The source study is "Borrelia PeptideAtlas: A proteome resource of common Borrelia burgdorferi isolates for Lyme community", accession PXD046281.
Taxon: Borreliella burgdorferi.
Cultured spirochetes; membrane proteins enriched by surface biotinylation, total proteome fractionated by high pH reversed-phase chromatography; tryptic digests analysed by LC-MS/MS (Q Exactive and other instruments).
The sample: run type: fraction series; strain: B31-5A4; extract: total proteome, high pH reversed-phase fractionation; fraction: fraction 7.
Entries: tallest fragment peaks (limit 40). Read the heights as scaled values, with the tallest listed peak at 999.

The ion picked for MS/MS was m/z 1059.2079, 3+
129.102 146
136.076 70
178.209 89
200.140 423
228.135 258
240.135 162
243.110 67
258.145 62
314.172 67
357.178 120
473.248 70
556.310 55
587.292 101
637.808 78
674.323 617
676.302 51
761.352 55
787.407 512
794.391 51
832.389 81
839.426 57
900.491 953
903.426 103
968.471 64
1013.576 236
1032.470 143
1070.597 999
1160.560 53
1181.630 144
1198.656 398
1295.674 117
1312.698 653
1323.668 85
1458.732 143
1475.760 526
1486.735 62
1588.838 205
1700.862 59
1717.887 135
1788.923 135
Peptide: NIEKM[+15.9949]EAAEKNIAELYNQGILISNSGGPR 0.99
Precursor mass error: +1.2 ppm
Residues the ladder does not order: N1-I2, K4-E6, S25-R29
What each peak is: imm(Y) 136.076; a2 200.140; b2 228.135; int EK-H2O 240.135; int NQ 243.110; int EK 258.145; int IAE 314.172; b3 357.178; y5 473.248; y6 587.292; b11 2+ 637.808; y7 674.323; b6 761.352; y8 787.407; b14 2+ 794.391; b7 832.389; b8-CH4SO 839.426; y9 900.491; b8 903.426; b9-CH4SO 968.471; y10 1013.576; b9 1032.470; y11 1070.597; b10 1160.560; y12-NH3 1181.630; y12 1198.656; y13-NH3 1295.674; y13 1312.698; b13 1458.732; y14 1475.760; y15 1588.838; b15 1700.862; y16 1717.887; y17 1788.923